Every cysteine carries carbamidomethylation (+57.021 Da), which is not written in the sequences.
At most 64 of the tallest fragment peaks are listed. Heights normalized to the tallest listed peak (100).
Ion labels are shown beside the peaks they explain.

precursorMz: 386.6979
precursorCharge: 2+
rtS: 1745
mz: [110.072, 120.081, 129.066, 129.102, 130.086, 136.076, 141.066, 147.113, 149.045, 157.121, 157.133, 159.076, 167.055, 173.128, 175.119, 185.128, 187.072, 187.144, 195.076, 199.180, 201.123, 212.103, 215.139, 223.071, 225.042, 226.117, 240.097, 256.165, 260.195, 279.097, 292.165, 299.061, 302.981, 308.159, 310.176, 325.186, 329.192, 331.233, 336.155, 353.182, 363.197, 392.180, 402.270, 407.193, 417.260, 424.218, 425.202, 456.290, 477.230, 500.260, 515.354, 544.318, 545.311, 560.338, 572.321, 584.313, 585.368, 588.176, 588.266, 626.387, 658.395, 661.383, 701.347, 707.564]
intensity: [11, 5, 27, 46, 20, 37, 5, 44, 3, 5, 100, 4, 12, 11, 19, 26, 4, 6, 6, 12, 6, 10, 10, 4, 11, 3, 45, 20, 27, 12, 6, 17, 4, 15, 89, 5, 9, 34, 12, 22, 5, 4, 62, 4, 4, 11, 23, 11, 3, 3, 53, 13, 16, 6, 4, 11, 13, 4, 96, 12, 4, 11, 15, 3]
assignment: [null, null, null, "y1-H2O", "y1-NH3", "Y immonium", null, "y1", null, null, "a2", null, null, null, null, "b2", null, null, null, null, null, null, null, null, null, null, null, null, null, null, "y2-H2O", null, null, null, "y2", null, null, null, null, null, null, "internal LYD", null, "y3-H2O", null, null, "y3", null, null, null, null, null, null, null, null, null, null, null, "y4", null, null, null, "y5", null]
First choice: ALYDYK (prob. 0.99)
Modified residues: none | Formula: C37H53N7O11 | Monoisotopic mass: 771.3803 Da | Precursor error: +1.2 ppm | Matched intensity: 44% | Neutral mass: 771.381 Da

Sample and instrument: Species sampled: Homo sapiens. Digestion was done with trypsin. How were the ions fragmented? By HCD.